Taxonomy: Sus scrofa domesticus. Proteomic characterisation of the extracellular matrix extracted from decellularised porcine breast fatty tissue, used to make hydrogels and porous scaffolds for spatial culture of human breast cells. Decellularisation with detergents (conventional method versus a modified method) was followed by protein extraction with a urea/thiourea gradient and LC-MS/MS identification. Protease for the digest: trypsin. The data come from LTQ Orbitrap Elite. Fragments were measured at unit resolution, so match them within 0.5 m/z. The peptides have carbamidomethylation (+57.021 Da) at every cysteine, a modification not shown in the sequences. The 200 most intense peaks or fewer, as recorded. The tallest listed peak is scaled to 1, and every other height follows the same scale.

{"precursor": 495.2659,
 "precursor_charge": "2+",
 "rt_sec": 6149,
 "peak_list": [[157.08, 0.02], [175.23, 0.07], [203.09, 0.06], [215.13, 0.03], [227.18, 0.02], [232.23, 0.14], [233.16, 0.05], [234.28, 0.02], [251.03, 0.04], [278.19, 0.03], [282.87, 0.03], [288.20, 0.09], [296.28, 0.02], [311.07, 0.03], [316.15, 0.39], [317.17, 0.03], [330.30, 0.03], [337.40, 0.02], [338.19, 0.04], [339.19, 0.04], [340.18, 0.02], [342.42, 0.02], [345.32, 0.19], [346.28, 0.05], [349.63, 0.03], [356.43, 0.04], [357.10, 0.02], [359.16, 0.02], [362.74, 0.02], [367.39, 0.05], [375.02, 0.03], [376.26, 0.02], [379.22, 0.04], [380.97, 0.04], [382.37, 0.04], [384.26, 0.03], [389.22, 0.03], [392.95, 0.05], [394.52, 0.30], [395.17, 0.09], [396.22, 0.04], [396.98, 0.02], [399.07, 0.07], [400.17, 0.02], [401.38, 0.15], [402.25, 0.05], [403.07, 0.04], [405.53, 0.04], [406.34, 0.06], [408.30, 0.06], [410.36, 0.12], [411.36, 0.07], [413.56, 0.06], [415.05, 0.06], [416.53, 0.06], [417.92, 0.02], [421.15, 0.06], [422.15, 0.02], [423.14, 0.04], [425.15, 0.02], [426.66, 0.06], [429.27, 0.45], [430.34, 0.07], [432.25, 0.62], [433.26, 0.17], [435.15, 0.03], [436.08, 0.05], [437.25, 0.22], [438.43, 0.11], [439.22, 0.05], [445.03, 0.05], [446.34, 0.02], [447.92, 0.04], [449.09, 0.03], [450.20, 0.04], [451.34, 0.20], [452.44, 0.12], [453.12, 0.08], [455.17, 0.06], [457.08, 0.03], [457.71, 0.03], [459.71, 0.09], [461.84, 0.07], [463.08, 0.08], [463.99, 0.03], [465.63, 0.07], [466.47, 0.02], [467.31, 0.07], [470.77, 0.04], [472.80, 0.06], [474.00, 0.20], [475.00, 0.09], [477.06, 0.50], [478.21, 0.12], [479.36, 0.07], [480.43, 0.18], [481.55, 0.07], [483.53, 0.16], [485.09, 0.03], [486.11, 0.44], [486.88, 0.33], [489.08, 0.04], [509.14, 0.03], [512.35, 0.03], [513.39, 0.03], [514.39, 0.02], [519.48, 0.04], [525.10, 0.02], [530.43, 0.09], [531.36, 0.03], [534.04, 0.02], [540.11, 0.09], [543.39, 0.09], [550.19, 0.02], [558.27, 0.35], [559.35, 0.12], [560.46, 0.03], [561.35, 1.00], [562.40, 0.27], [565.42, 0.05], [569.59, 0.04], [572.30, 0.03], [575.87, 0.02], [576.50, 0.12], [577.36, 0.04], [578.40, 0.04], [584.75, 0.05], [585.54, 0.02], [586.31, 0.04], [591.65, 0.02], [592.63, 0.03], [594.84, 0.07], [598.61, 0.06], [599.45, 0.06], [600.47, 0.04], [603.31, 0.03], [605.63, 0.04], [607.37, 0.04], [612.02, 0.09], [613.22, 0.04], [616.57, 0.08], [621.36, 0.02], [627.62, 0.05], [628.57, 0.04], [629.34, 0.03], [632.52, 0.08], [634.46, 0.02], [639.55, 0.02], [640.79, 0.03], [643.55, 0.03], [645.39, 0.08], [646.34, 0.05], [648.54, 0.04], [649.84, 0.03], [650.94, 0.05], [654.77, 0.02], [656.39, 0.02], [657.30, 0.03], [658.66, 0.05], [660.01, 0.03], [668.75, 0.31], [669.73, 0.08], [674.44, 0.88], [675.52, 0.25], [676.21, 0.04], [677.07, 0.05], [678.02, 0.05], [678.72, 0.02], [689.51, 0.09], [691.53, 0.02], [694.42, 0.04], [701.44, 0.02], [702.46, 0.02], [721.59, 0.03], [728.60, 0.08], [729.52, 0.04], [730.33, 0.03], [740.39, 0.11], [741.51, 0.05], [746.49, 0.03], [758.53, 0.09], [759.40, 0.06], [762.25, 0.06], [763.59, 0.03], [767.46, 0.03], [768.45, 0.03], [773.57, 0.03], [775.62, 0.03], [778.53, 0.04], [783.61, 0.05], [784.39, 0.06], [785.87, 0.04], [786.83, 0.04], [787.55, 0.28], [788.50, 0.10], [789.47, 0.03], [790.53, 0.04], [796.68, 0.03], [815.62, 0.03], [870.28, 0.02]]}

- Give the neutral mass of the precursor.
  Mass (neutral) 988.517 Da, computed as (m/z − 1.00728) × 2.

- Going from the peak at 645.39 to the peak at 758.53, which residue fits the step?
  They sit 113.14 apart, and that matches leucine or isoleucine (L/I) (residue mass 113.08).

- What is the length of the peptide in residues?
  Number of residues: 9.

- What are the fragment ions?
  y5 (561.35); y6 (674.44); y4 (432.25); b4 (429.27); precursor-H2O 2+ (486.11); b3 (316.15); b5 (558.27); y7 2+ (394.52); y7 (787.55); y5 isotope (562.40); y6 isotope (675.52); y3 (345.32); y4 isotope (433.26); y2 (232.23); b5 isotope (559.35); b7-H2O (740.39); y7 isotope (788.50); b7 (758.53); a3 (288.20); b6 (645.39); b4 isotope (430.34); b2 (203.09); b7 isotope (759.40); b7-H2O isotope (741.51)

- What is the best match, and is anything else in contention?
  SDILESLGR, 0.99

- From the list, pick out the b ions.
  b2, b3, b4, b5, b6 and b7.

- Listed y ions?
  y2, y3, y4, y5, y6 and y7.

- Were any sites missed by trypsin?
  No missed sites.